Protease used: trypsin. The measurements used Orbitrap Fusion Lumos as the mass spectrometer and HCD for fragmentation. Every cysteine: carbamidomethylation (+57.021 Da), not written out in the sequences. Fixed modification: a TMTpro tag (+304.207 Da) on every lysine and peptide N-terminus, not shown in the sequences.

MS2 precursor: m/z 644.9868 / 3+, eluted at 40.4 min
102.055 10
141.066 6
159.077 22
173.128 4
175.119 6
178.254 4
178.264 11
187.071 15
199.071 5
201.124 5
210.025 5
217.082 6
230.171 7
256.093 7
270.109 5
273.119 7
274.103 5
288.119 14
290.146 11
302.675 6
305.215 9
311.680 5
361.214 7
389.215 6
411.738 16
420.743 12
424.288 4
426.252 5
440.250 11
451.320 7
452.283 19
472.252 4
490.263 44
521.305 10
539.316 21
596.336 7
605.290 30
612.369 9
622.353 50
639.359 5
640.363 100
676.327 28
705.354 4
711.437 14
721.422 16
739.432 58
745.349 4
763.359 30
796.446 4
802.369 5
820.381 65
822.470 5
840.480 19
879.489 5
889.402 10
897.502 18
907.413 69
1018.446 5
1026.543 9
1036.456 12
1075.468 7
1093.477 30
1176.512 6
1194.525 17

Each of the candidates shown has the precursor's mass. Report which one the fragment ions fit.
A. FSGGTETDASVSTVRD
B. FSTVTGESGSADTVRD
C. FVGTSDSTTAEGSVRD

Option B.

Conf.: 99%
Interpreted peaks:
immonium E	102.055
TG-H2O internal	141.066
TG internal	159.077
TV-CO internal	173.128
GE internal	187.071
ES-H2O internal	199.071
TV internal	201.124
ES internal	217.082
GES-H2O internal	256.093
TGE-H2O internal	270.109
y2-NH3	273.119
GES internal	274.103
TGE internal	288.119
y2	290.146
intact tag	305.215
y3	389.215
a1	424.288
b1	452.283
y4-H2O	472.252
y4	490.263
b2-H2O	521.305
b2	539.316
y5	605.290
a3	612.369
b3-H2O	622.353
b3	640.363
y6	676.327
a4	711.437
b4-H2O	721.422
b4	739.432
y7-H2O	745.349
y7	763.359
y8-H2O	802.369
y8	820.381
b5-H2O	822.470
b5	840.480
b6-H2O	879.489
y9-H2O	889.402
b6	897.502
y9	907.413
y10-H2O	1018.446
b7	1026.543
y10	1036.456
y11-H2O	1075.468
y11	1093.477
y12-H2O	1176.512
y12	1194.525